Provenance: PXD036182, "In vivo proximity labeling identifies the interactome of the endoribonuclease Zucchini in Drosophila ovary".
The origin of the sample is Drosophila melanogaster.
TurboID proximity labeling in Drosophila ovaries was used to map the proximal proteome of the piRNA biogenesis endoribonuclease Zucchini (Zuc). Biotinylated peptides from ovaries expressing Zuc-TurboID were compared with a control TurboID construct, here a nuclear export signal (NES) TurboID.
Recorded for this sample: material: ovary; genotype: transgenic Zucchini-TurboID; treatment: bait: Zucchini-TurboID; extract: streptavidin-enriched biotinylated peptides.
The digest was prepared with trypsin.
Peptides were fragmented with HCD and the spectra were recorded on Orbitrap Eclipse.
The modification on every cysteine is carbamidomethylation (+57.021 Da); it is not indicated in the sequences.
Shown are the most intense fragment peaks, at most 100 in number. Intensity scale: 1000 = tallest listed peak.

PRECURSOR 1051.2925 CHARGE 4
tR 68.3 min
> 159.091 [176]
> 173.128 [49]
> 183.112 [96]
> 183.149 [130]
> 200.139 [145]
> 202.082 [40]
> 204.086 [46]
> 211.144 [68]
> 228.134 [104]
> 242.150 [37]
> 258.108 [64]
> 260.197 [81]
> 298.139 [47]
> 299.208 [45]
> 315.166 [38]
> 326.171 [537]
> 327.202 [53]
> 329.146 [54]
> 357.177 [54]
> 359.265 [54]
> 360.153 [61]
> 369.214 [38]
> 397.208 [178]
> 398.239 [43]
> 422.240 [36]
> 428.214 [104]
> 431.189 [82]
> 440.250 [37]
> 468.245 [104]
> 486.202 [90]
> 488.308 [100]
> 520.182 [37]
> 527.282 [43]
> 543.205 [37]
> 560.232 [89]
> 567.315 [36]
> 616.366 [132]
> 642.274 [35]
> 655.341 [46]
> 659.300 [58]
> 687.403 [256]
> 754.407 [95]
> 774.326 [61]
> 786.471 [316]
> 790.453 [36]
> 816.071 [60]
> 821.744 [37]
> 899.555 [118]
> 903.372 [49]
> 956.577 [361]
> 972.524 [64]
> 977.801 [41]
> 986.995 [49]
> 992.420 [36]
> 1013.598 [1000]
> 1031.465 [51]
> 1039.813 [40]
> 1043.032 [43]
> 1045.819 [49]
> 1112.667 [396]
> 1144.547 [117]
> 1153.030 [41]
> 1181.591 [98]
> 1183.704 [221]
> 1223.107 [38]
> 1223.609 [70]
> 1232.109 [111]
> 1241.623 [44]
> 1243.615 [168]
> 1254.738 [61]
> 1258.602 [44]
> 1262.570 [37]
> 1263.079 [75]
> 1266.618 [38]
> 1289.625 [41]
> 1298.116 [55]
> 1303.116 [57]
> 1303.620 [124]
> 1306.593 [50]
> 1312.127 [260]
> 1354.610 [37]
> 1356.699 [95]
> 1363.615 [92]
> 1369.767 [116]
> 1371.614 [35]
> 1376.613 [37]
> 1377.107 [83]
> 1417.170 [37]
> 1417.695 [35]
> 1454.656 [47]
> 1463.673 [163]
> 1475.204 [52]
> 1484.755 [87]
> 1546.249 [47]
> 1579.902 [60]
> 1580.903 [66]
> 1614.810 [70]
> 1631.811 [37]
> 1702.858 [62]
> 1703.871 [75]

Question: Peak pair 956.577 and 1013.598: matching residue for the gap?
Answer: With a residue mass of 57.021, glycine (G) matches the gap of 57.021.

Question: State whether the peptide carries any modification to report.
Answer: Modifications to report: none.

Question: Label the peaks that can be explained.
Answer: 260.197 [y2 +LK], 359.265 [y3 +V], 488.308 [y4 +E], 616.366 [y5 +Q], 687.403 [y6 +A], 786.471 [y7 +V], 899.555 [y8 +I], 956.577 [y9 +G], 1013.598 [y10 +G], 1112.667 [y11 +V], 1183.704 [y12 +A], 1254.738 [y13 +A], 1369.767 [y14 +D], 1579.902 [y16 +PL], 790.453 [y16++], 360.153 [b4], 431.189 [b5 +A], 560.232 [b6 +E], 659.300 [b7 +V], 774.326 [b8 +D], 903.372 [b9 +E], 1031.465 [b10 +K], 1144.547 [b11 +L], 1243.615 [b12 +V], 1356.699 [b13 +L], 1484.755 [b14 +Q], 1702.858 [b16 +FA], 972.524 [b18++ +KI], 1181.591 [b22++], 1232.109 [b23++ +T], 821.744 [b23+++], 1312.127 [b24++ +C], 543.205 [b6-NH3], 642.274 [b7-NH3], 1614.810 [b15-NH3], 1223.107 [b23-H2O++], 1223.609 [b23-NH3++], 1303.116 [b24-H2O++], 1303.620 [b24-NH3++], 183.149 [internal PL-CO], 200.139 [internal AK], 202.082 [internal SN], 211.144 [internal PL], 228.134 [internal AVG], 242.150 [internal LQ], 258.108 [internal QE], 326.171 [internal PLD], 327.202 [internal VGGI], 329.146 [internal AQE], 357.177 [internal QEV], 397.208 [internal PLDA], 428.214 [internal VAQE], 468.245 [internal PLDAA], 486.202 [internal CPLD], 567.315 [internal PLDAAV], 1580.903 [y16 isotope], 1703.871 [b16 isotope]

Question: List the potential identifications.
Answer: ASSNAEVDEKLVLQFAKICSGNTCPLDAAVGGIVAQEVLK
Est. probability: 99%
Alternatives: none close

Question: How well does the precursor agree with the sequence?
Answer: The mass error is +0.2 ppm, as the calculated m/z is 1051.2923.

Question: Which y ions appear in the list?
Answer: y2, y3, y4, y5, y6, y7, y8, y9, y10, y11, y12, y13, y14 and y16.

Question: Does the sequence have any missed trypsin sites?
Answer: The chain stayed uncut after K10 and K17, which makes 2.